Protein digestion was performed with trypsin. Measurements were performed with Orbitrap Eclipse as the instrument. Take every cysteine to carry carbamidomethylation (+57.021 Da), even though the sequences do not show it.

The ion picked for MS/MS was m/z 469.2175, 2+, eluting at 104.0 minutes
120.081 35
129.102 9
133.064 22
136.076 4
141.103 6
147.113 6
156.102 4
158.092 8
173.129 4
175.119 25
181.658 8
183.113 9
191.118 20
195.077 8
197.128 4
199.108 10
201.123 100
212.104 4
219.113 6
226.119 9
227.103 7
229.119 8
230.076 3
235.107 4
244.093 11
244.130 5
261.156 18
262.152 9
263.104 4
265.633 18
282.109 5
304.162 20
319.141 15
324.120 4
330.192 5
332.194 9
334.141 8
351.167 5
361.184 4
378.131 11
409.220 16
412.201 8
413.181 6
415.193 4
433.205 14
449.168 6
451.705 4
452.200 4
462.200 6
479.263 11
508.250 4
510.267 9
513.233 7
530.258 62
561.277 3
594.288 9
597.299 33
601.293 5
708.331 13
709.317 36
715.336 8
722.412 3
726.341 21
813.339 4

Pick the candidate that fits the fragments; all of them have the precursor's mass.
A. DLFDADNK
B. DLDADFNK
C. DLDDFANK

C, sequence DLDDFANK. Per candidate, the matched b and y ions number 4 for A, 5 for B and 7 for C.

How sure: confident
Annotation: 120.081: F immonium, 129.102: y_1-H2O, 147.113: y_1, 201.123: a_2, 229.119: b_2, 244.130: y_2-NH3, 261.156: y_2, 332.194: y_3, 378.131: internal DDF, 449.168: internal DDFA, 479.263: y_4, 594.288: y_5, 709.317: y_6
Likely interfering peptide: AFDQIDNAPEER, charge 3, m/z 468.88; its peaks: 175.119: y_1, 219.113: b_2, 304.162: y_2, 334.141: b_3, 433.205: y_3, 462.200: b_4, 530.258: y_4, 601.293: y_5, 715.336: y_6